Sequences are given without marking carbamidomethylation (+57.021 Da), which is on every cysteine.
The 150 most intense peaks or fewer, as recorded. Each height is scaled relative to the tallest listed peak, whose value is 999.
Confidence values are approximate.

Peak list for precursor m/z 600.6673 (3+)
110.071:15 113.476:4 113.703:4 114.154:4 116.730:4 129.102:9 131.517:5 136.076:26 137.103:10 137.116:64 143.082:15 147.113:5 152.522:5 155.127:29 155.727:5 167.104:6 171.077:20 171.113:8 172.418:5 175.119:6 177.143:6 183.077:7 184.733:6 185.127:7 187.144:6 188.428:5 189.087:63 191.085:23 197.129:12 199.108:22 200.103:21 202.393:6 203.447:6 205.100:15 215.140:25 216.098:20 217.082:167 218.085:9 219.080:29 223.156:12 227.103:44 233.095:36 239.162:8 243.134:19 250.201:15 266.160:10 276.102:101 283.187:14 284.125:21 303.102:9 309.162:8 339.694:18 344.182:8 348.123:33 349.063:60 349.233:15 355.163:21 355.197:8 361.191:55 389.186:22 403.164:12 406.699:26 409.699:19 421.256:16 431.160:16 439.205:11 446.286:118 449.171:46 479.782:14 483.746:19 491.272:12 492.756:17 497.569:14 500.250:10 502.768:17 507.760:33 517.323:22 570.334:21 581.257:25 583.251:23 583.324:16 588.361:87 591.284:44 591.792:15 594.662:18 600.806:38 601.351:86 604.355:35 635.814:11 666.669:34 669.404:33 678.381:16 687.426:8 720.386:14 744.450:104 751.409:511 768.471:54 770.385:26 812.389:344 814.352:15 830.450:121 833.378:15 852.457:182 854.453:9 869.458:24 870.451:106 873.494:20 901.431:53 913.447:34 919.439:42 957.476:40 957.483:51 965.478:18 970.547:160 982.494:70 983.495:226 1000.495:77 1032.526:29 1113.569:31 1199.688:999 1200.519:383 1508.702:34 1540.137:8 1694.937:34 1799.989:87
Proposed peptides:
#1 LK[Label:13C(6)15N(2)]PEGAPEPEGVAAPPPK[Label:13C(6)15N(2)] (fairly high, 90%)
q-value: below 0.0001; Protein's organism: Homo sapiens
Labelled peaks: y1 (155.127), y3 (349.233), y3++ (175.119), y4 (446.286), y5 (517.323), y6 (588.361), y7 (687.426), y8 (744.450), y9 (873.494), y10 (970.547), b2 (250.201), b6 (604.355), b8 (830.450), b11 (1113.569), y1-H2O (137.116), precursor-H2O+++ (594.662), precursor (1799.989)

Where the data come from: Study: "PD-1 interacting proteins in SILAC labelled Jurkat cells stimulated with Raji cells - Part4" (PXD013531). Sample species: Homo sapiens. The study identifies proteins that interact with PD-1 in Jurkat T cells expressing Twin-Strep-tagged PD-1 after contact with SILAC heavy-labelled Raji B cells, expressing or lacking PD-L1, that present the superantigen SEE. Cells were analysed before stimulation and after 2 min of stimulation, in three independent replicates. Recorded for this sample: strain: Jurkat T cells with heavy-labelled Raji B cells; material: PD-1-OST affinity-purified complexes from cell lysate; extract: Strep-Tactin affinity purification. Protease used: trypsin. Instrument | Orbitrap Fusion Lumos. Where isotope peaks gave a fragment's charge, it was converted to its singly charged m/z.